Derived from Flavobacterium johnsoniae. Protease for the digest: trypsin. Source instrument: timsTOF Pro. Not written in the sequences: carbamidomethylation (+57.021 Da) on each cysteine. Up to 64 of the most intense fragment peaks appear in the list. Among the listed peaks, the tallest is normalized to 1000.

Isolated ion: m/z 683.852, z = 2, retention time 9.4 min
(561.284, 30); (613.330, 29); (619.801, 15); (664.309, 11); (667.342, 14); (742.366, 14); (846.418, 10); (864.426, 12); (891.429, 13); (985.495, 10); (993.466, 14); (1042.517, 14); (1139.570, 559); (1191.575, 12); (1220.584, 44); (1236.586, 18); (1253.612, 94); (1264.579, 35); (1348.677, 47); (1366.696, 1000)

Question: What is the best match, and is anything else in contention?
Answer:
1. INPGDKEHTVEK (0.99)

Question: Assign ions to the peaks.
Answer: 613.330 y5, 742.366 y6, 985.495 y8, 1042.517 y9, 1139.570 y10, 1253.612 y11, 891.429 b8, 1220.584 b11, 561.284 y10-H2O^2, 1236.586 y11-NH3, 1366.696 p, 664.309 PGDKEH internal

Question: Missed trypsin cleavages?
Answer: The missed-cleavage count is 1, with no cut after K6.

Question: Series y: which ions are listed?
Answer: y5, y6, y8, y9, y10 and y11.